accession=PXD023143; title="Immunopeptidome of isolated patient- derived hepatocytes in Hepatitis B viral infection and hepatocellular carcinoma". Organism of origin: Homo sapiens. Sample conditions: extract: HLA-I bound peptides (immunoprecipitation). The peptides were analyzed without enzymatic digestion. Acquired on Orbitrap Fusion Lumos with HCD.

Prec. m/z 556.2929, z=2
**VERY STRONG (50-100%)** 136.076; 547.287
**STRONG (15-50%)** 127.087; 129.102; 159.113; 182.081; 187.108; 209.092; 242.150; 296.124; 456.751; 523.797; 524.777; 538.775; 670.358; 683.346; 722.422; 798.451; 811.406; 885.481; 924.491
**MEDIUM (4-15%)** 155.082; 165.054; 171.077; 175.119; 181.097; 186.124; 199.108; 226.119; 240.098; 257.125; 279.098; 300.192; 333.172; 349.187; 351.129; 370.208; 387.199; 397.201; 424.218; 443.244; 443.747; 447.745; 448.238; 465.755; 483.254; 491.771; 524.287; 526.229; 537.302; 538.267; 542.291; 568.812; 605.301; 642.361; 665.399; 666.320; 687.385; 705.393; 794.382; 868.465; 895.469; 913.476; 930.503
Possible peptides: {"EPYGKIKNY": 0.99}
Modifications: none | Precursor error: +0.3 ppm | Bond coverage: 8 of 8 | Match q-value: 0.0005 | Source protein: Matrin-3 (MATR3, P43243) | Residues: 518-526 | Species: Homo sapiens | Stretches of unproven order: none
Fragment ions:
- y1, 182.081
- y2, 296.124
- y3, 424.218
- y4, 537.302
- y5, 665.399
- y6, 722.422
- y7, 885.481
- y7(2+), 443.244
- y8(2+), 491.771
- b8, 930.503
- b8(2+), 465.755
- y2-NH3, 279.098
- y6-NH3, 705.393
- y8-NH3(2+), 483.254
- b2-H2O, 209.092
- b6-H2O, 670.358
- b7-H2O, 798.451
- b8-NH3, 913.476
- b8-H2O(2+), 456.751
- a2, 199.108
- precursor-H2O(2+), 547.287
- GK internal, 186.124
- YGK internal, 349.187
- Imm-Y, 136.076